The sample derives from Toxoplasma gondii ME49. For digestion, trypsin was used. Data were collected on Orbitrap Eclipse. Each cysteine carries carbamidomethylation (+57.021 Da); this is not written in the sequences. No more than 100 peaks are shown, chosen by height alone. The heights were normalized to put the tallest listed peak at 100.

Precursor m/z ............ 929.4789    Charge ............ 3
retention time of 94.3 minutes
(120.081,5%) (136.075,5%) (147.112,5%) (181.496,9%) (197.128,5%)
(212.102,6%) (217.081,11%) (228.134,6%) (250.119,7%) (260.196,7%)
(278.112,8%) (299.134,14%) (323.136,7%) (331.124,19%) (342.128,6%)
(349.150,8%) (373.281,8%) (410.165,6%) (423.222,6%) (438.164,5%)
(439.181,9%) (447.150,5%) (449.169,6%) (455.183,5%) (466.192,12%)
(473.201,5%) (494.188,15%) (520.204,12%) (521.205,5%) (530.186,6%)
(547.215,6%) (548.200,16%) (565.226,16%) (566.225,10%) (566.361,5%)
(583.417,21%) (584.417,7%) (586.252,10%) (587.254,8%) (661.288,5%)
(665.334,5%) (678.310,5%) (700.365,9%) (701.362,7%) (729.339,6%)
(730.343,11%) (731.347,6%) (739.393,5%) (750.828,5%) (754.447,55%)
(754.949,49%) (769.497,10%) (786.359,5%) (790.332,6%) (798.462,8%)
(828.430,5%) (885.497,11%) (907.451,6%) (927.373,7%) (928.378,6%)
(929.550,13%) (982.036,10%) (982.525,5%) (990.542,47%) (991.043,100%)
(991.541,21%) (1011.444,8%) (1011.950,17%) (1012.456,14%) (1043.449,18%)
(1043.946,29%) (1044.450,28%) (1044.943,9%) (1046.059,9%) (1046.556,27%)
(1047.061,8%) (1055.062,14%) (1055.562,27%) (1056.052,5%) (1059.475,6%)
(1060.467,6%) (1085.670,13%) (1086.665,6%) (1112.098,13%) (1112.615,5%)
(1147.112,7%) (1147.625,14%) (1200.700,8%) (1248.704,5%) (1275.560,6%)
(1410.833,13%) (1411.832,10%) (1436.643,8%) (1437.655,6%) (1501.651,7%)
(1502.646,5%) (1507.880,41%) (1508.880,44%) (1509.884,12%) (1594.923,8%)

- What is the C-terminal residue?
  The residue is lysine (K).

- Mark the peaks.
  136.075 -> imm. Y | 147.112 -> y(1) | 217.081 -> b(2) | 260.196 -> y(2) | 299.134 -> internal PNS | 331.124 -> b(3) | 349.150 -> internal NYA | 373.281 -> y(3) | 423.222 -> internal PPID | 466.192 -> a(4) | 473.201 -> internal PNSSS | 494.188 -> b(4) | 547.215 -> b(5)-H2O | 548.200 -> b(5)-NH3 | 565.226 -> b(5) | 566.225 -> b(5) M+1 | 583.417 -> y(5) | 584.417 -> y(5) M+1 | 661.288 -> b(6)-NH3 | 678.310 -> b(6) | 754.447 -> y(13)^2 | 754.949 -> y(13)^2 M+1 | 769.497 -> y(6) | 790.332 -> b(7)-NH3 | 982.036 -> y(18)-NH3^2 | 990.542 -> y(18)^2 | 991.043 -> y(18)^2 M+1 | 991.541 -> y(18)^2 M+2 | 1046.059 -> y(19)-H2O^2 | 1046.556 -> y(19)-NH3^2 | 1047.061 -> y(19)-NH3^2 M+1 | 1055.062 -> y(19)^2 | 1055.562 -> y(19)^2 M+1 | 1085.670 -> y(9) | 1086.665 -> y(9) M+1 | 1200.700 -> y(10) | 1410.833 -> y(12) | 1411.832 -> y(12) M+1 | 1507.880 -> y(13) | 1508.880 -> y(13) M+1 | 1509.884 -> y(13) M+2 | 1594.923 -> y(14)

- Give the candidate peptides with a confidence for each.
  TDNYAIEPNSSSPPIDTSKWPLLLK (0.99)

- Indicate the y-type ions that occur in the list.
  y1, y2, y3, y5, y6, y9, y10, y12, y13, y14, y18 and y19.

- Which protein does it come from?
  rRNA pseudouridine synthase (TGME49_214210, A0A125YRK1), residues 25 to 49.